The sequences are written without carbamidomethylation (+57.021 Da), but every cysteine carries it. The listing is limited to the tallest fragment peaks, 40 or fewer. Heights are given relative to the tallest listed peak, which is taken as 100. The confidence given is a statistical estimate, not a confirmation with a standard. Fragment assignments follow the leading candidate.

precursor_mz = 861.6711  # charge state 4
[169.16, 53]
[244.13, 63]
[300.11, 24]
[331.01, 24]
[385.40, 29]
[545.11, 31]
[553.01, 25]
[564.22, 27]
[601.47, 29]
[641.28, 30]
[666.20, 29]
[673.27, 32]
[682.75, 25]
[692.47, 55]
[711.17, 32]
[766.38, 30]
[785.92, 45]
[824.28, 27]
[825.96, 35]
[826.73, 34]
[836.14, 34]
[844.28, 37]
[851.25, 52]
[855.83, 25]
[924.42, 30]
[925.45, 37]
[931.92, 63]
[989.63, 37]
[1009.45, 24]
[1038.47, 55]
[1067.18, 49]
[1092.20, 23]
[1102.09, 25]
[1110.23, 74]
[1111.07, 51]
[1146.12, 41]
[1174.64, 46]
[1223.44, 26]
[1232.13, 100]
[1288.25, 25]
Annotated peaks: -
Candidate: no confident match
Measured neutral mass: 3442.655 Da

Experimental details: The specimen is from Sus scrofa domesticus. Sample conditions: strain: Duroc; material: seminal plasma extracellular vesicles; method: nano-LC C18, Orbitrap Fusion Lumos, positive mode, data-dependent acquisition. Digestion was done with trypsin. Fragmentation mode: HCD. Low-resolution MS/MS; allow 0.5 m/z on fragment masses.